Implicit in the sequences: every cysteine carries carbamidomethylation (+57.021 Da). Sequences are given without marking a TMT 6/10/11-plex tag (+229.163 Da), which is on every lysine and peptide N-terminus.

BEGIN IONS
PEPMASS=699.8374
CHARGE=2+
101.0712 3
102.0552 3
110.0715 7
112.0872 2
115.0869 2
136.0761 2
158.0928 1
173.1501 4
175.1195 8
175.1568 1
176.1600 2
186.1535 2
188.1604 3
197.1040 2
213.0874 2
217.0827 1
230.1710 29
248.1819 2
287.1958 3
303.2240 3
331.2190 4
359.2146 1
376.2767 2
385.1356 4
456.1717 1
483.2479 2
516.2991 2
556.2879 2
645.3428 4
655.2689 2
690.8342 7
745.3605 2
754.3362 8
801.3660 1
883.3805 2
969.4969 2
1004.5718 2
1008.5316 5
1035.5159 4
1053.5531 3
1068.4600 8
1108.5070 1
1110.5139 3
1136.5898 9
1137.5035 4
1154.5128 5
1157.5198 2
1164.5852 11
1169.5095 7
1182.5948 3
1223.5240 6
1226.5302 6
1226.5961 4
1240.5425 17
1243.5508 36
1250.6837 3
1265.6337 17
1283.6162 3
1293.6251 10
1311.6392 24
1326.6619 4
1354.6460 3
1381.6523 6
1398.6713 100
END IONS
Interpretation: TGQEVAQAQES with a sodium ion in place of a proton (+21.982 Da) (unlocalised) - 40%
Observed mass: 1397.660 Da
Peak labels:
- 385.1356: y3
- 456.1717: y4
- 655.2689: y6
- 754.3362: y7
- 883.3805: y8
- 1068.4600: y10
- 331.2190: b1
- 516.2991: b3
- 645.3428: b4
- 1293.6251: b10
- 303.2240: a1
- 1265.6337: a10
- 690.8342: parent-H2O++
- 1398.6713: parent
- 101.0712: immonium Q
- 102.0552: immonium E
- 230.1710: intact tag

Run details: The sample was obtained from Homo sapiens. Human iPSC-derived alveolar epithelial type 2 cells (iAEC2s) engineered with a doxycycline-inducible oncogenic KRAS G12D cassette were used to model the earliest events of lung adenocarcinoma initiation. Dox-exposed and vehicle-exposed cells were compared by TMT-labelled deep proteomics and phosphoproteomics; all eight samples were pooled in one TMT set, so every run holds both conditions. Sample details: strain: iPSC line with NKX2-1 GFP and SFTPC tdTomato reporters; material: iPSC-derived alveolar epithelial type 2 cells; genotype: doxycycline-inducible KRAS G12D in AAVS1; extract: whole proteome; tmt mix: doxycycline vs vehicle. Peptides were generated by digestion with trypsin. Note that the instrument was Q Exactive HF-X. Where isotope peaks gave a fragment's charge, it was converted to its singly charged m/z.